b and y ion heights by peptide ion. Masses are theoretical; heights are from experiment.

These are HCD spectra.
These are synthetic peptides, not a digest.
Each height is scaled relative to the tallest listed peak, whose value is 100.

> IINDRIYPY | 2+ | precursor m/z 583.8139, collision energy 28
182.081	2	y1
227.175	10	b2
279.134	96	y2
442.197	7	y3
444.751	1	b7++
493.277	3	b8++
612.346	7	b5
711.382	2	y5
725.430	15	b6
826.409	5	y6
888.494	100	b7
940.452	74	y7
1053.536	14	y8

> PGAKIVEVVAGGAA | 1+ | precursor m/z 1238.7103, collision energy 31
155.081	2	b2
226.119	12	b3
354.214	43	b4
467.298	32	b5
566.366	44	b6
695.409	54	b7
794.477	100	b8
893.545	73	b9
1078.625	39	b12
1149.663	29	b13

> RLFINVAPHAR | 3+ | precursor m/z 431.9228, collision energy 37
175.119	33	y1
192.111	8	y3++
240.638	13	y4++
246.156	14	y2
270.192	7	b2
276.156	2	y5++
383.215	20	y3
417.261	46	b3
480.268	100	y4
530.345	35	b4
551.305	21	y5
644.388	94	b5
650.373	5	y6
743.456	12	b6
764.416	4	y7
814.493	2	b7

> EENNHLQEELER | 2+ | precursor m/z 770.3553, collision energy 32
175.119	31	y1
259.092	9	b2
304.162	5	y2
373.135	4	b3
417.246	24	y3
487.178	4	b4
527.270	33	y8++
546.288	27	y4
584.291	15	y9++
624.237	29	b5
641.313	33	y10++
675.331	35	y5
705.834	9	y11++
737.321	22	b6
803.389	85	y6
865.380	5	b7
916.473	100	y7
994.422	5	b8
1053.532	40	y8
1123.465	9	b9
1167.575	13	y9
1236.549	4	b10
1281.618	7	y10
1365.592	4	b11

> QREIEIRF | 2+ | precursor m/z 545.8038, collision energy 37
166.086	36	y1
322.187	6	y2
414.210	19	b3
435.271	45	y3
463.264	10	b7++
527.294	15	b4
564.314	5	y4
656.336	100	b5
677.398	8	y5
769.420	16	b6
806.441	12	y6

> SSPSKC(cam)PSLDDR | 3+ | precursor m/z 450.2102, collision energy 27
175.071	26	b2
175.119	8	y1
290.146	26	y2
351.674	8	y6++
405.173	13	y3
431.690	5	y7++
495.737	15	y8++
518.257	15	y4
530.242	2	b10++
539.253	31	y9++
587.780	100	y10++
605.289	6	y5
631.296	3	y11++
702.342	37	y6
862.372	21	y7
990.467	3	y8
1077.499	2	y9

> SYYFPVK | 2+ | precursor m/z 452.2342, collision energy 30
147.113	14	y1
246.181	5	y2
251.103	20	b2
343.234	100	y3
408.718	2	y6++
414.166	4	b3
490.302	29	y4
653.366	74	y5
816.429	6	y6

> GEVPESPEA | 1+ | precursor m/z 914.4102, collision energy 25
286.140	2	b3
316.150	29	y3
383.193	1	b4
403.182	17	y4
512.235	2	b5
599.267	27	b6
629.278	100	y6
696.320	1	b7
728.346	11	y7
825.362	5	b8

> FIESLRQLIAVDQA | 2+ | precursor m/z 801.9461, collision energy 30
218.114	35	y2
261.160	19	b2
333.140	62	y3
390.202	6	b3
432.209	12	y4
437.743	11	b7++
494.285	28	b8++
503.246	22	y5
550.827	14	b9++
586.345	15	b10++
616.330	7	y6
746.420	12	b6
874.478	17	b7
987.562	55	b8
1013.574	8	y9
1100.646	100	b9
1126.658	7	y10
1171.683	93	b10
1213.690	7	y11
1270.752	97	b11
1342.733	11	y12
1385.779	53	b12

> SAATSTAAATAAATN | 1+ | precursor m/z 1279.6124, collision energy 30
331.161	36	b4
418.193	29	b5
519.241	22	b6
590.278	60	b7
661.315	100	b8
732.352	96	b9
833.400	53	b10
975.474	33	b12

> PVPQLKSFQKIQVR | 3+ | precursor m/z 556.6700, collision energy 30
175.119	3	y1
197.128	18	b2
402.246	3	y3
503.296	1	y8++
515.330	5	y4
567.343	3	y9++
623.885	11	y10++
643.425	3	y5
687.914	6	y11++
736.441	100	y12++
771.484	2	y6
785.975	2	y13++
918.552	2	y7
1005.584	6	y8
1133.679	3	y9
1246.763	2	y10

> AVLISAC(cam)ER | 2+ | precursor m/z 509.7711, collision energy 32
171.113	36	b2
175.119	5	y1
284.197	29	b3
304.162	1	y2
397.281	1	b4
464.192	4	y3
535.229	13	y4
622.261	100	y5
735.345	49	y6
848.429	42	y7

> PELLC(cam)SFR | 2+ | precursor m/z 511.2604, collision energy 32
175.119	7	y1
227.103	66	b2
322.187	2	y2
340.187	26	b3
409.219	9	y3
453.271	3	b4
569.250	43	y4
682.334	55	y5
795.418	100	y6
924.461	68	y7